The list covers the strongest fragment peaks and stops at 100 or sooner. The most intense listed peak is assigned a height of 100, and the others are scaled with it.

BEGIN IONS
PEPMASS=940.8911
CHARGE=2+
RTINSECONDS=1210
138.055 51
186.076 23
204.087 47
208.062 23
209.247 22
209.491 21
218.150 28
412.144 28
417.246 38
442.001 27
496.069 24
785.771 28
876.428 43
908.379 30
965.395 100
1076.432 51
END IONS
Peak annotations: 218.150 [y2] | 417.246 [y4] | 908.379 [y8] | 965.395 [y9] | 1076.432 [y10-17]
Candidates, best first:
* VEQDGMQQGSC(+57.02)EDAQAK 90%
Molecular formula: C72H117N23O32S2 | Calculated monoisotopic mass: 1879.7676 Da | Error: +0.0 ppm | Explained intensity: 42% | Cleavages seen: 4 of 16 | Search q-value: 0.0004 | Protein match: Fetuin B (LOC115591718, A0A671VS13) | Position in protein: 106-122 | Organism: Sparus aurata | Cleavage: one end was not made by the enzyme

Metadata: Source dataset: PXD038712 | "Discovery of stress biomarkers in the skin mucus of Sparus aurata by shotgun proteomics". Species sampled: Sparus aurata. Sample conditions: material: skin mucus; treatment: hypoxia. Proteins were proteolysed with trypsin. Instrument used: Q Exactive.